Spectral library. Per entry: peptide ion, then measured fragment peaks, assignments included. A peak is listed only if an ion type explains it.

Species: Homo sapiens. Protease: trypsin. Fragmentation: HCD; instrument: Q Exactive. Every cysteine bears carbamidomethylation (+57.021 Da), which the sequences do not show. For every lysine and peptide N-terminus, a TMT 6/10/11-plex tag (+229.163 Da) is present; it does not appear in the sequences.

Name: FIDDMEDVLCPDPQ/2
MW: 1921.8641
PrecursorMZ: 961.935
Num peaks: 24
101.071 38 immonium Q
102.055 56 immonium E
104.053 40 immonium M
120.081 128 immonium F
133.043 51 immonium C(cam)
147.076 228 y1
185.091 38 int. PD-CO
213.087 91 int. PD
227.102 79 y2-NH3
230.170 223 cleaved tag
244.129 999 y2
359.157 66 y3
373.117 89 int. CPD
377.238 93 b1
456.208 99 y4
490.323 61 b2
605.349 131 b3
720.376 245 b4
851.416 80 b5
980.459 75 b6
1095.485 507 b7
1166.559 33 a8
1194.555 170 b8
1307.636 77 b9
Match probability: 99%